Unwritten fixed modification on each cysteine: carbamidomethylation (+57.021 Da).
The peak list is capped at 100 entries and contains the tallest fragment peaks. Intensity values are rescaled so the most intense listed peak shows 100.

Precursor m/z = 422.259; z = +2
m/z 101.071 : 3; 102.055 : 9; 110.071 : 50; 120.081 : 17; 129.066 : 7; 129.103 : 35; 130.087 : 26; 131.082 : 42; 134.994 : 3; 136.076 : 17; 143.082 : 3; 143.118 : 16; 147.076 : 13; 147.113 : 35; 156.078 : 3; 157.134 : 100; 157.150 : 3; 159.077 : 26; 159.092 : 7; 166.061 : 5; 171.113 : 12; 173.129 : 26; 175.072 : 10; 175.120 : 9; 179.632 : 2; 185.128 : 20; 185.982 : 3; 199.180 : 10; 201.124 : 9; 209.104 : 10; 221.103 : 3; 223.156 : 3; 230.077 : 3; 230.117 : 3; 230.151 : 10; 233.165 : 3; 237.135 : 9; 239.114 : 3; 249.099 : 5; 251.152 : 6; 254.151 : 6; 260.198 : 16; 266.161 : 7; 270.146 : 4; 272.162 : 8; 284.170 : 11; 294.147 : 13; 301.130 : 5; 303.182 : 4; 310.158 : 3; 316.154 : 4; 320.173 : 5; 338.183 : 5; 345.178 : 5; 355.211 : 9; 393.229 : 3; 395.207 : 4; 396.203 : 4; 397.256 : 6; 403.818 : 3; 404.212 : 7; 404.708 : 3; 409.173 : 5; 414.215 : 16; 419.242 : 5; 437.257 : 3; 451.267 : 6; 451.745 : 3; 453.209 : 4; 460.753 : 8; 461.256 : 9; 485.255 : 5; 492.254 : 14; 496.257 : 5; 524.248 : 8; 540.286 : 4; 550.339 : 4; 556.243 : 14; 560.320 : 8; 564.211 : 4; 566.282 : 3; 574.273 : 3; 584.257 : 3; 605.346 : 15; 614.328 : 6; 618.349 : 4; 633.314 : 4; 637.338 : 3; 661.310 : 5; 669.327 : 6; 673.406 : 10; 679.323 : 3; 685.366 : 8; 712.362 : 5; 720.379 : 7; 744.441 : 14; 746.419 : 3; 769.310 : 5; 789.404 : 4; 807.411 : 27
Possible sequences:
#1 VAIYIHK	weak, 60%
#2 VALYHLK	very weak, 30%
The evidence is split between these peptides.
Measured neutral mass: 842.503 Da
Fragment ions, assuming the first:
  147.113 y1
  284.170 y2
  397.256 y3
  560.320 y4
  673.406 y5
  744.441 y6
  171.113 b2
  129.103 y1-H2O
  130.087 y1-NH3
  266.161 y2-H2O
  143.118 a2
  414.215 YIH internal
  110.071 imm(H)
  136.076 imm(Y)

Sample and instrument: Enzyme: trypsin. Dissociation method: HCD.